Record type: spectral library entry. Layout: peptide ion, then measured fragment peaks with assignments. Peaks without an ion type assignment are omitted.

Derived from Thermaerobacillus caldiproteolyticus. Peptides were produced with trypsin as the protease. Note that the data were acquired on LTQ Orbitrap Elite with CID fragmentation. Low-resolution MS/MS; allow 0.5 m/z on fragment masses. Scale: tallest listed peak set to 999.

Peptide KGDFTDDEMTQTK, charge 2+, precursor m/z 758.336
m=599.4;h=481 (y10-H2O²⁺)
m=608.3;h=275 (y5)
m=664.3;h=354 (b6)
m=737.3;h=582 (y6)
m=738.4;h=270 (y6+i)
m=749.7;h=999 (precursor-H2O²⁺)
m=779.3;h=360 (b7)
m=852.4;h=581 (y7)
m=853.4;h=187 (y7+i)
m=908.3;h=223 (b8)
m=967.4;h=277 (y8)
m=1039.5;h=245 (b9)
m=1068.5;h=388 (y9)
m=1140.5;h=266 (b10)
m=1215.6;h=242 (y10)
m=1216.5;h=199 (y10+i)
m=1268.7;h=244 (b11)
m=1370.5;h=229 (y12-NH3)
m=1387.6;h=573 (y12)
m=1388.6;h=287 (y12+i)
Estimated confidence: 99%

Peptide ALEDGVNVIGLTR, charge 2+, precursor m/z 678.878
m=276.1;h=151 (y2)
m=389.3;h=86 (y3)
m=429.2;h=114 (b4)
m=446.3;h=999 (y4)
m=447.2;h=150 (y4+i)
m=559.4;h=768 (y5)
m=560.4;h=176 (y5+i)
m=567.3;h=76 (b6-H2O)
m=578.1;h=65 (y11-H2O²⁺)
m=585.3;h=307 (b6)
m=586.1;h=50 (b6+i)
m=586.9;h=288 (y11²⁺)
m=658.5;h=176 (y6)
m=659.5;h=72 (y6+i)
m=670.1;h=274 (precursor-H2O²⁺)
m=772.5;h=929 (y7)
m=773.5;h=272 (y7+i)
m=780.4;h=72 (b8-H2O)
m=781.4;h=155 (b8-NH3)
m=782.6;h=70 (b8-NH3+i)
m=798.5;h=338 (b8)
m=799.6;h=87 (b8+i)
m=871.6;h=135 (y8)
m=893.5;h=74 (b9-H2O)
m=894.5;h=169 (b9-NH3)
m=911.5;h=402 (b9)
m=912.6;h=152 (b9+i)
m=928.6;h=244 (y9)
m=929.6;h=107 (y9+i)
m=968.6;h=70 (b10)
m=1043.7;h=309 (y10)
m=1044.7;h=136 (y10+i)
m=1081.7;h=205 (b11)
m=1082.9;h=107 (b11+i)
m=1182.8;h=53 (b12)
Estimated confidence: 99%

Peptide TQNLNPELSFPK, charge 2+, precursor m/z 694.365
m=230.0;h=192 (b2)
m=244.1;h=93 (y2)
m=344.1;h=135 (b3)
m=391.2;h=107 (y3)
m=429.2;h=75 (a4)
m=440.2;h=64 (b4-NH3)
m=457.2;h=238 (b4)
m=458.2;h=69 (b4+i)
m=478.2;h=123 (y4)
m=553.2;h=66 (b5-H2O)
m=554.2;h=172 (b5-NH3)
m=571.2;h=299 (b5)
m=572.3;h=136 (b5+i)
m=591.4;h=75 (y5)
m=668.3;h=160 (b6)
m=685.8;h=439 (precursor-H2O²⁺)
m=817.4;h=999 (y7)
m=818.4;h=539 (y7+i)
m=893.4;h=95 (b8-NH3)
m=910.5;h=73 (b8)
m=931.5;h=679 (y8)
m=932.5;h=362 (y8+i)
m=997.6;h=57 (b9)
m=1044.6;h=167 (y9)
m=1045.6;h=90 (y9+i)
m=1144.6;h=66 (b10)
m=1158.7;h=591 (y10)
m=1159.7;h=346 (y10+i)
Estimated confidence: 99%

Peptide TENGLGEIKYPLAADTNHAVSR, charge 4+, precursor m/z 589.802
m=203.1;h=26 (a2)
m=231.0;h=60 (b2)
m=327.2;h=41 (b3-H2O)
m=515.3;h=36 (b5)
m=572.3;h=69 (b6)
m=573.4;h=28 (b6+i)
m=577.9;h=34 (y11²⁺)
m=614.9;h=114 (y17³⁺)
m=626.6;h=183 (y12²⁺)
m=671.6;h=171 (y19³⁺)
m=683.4;h=20 (y6)
m=684.4;h=24 (b7-NH3)
m=708.1;h=66 (y13²⁺)
m=709.8;h=999 (y20³⁺)
Estimated confidence: 99%